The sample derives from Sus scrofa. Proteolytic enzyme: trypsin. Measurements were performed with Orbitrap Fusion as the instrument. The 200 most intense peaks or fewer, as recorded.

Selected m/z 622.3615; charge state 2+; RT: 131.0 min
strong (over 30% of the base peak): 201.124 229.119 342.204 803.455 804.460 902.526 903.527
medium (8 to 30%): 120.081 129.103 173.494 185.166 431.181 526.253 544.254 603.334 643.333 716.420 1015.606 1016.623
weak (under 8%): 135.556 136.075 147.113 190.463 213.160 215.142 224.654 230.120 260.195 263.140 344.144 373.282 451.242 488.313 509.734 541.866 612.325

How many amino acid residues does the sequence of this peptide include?
Its length is 11 residues.

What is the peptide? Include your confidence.
1) DLIVSLDDLLK (0.99)

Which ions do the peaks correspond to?
129.103  y1-H2O
147.113  y1
185.166  internal-IV-CO
201.124  a2
213.160  internal-IV
229.119  b2
230.120  b2 iso1
260.195  y2
342.204  b3
344.144  internal-LDD
373.282  y3
431.181  internal-SLDD
488.313  y4
603.334  y5
716.420  y6
803.455  y7
804.460  y7 iso1
902.526  y8
903.527  y8 iso1
1015.606  y9

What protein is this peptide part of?
Adhesion G protein-coupled receptor E5 (ADGRE5, A0A8D0S5B8), residues 398 to 408 (shared; other genes: 1).